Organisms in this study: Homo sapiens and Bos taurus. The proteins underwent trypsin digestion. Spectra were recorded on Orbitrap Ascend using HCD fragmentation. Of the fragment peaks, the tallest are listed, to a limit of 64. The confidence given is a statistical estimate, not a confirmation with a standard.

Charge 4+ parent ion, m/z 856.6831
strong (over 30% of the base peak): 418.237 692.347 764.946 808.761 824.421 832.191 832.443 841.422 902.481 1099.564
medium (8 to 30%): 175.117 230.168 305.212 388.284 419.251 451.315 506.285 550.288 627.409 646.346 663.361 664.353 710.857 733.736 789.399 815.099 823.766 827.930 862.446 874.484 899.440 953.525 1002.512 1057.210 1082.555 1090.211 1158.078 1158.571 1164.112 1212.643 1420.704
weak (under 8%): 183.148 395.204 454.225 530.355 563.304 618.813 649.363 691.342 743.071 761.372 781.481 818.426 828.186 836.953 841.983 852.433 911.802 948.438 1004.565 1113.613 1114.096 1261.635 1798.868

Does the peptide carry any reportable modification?
Yes. To be listed: a TMTpro tag on the N-terminus, a TMTpro tag on K9 and phosphorylation on S14.

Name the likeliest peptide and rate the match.
1. [TMTpro]-NSGEPLPPK[TMTpro]PGPGS[Phospho]PSHPGALDLDGVSR (prob. 0.99)

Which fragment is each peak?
{"y11": 1099.564, "parent-H3PO4 4+ isotope": 832.443, "b4": 692.347, "parent-H3PO4 4+": 832.191, "b6": 902.481, "y4": 418.237, "b9 2+": 764.946, "y22 3+": 841.422, "y22-H3PO4 2+": 1212.643, "y11 2+": 550.288, "y6": 646.346, "y19-H3PO4 2+": 899.440, "a6": 874.484, "y14 2+": 710.857, "y1": 175.117, "intact tag": 305.212, "y10": 1002.512, "b14-H3PO4 2+": 953.525, "y21-H3PO4 2+": 1164.112, "int(PPK[TMTpro])": 627.409, "b5": 789.399, "y14": 1420.704, "a4": 664.353, "b1": 419.251, "b2": 506.285, "b11 2+": 841.983, "y7": 761.372, "b17-H3PO4 2+": 1114.096, "b3": 563.304, "int(PK[TMTpro])": 530.355, "y22 2+": 1261.635, "parent-NH3 4+": 852.433, "y12 2+": 618.813, "int(PGALD)": 454.225, "int(PPK[TMTpro]PG)": 781.481}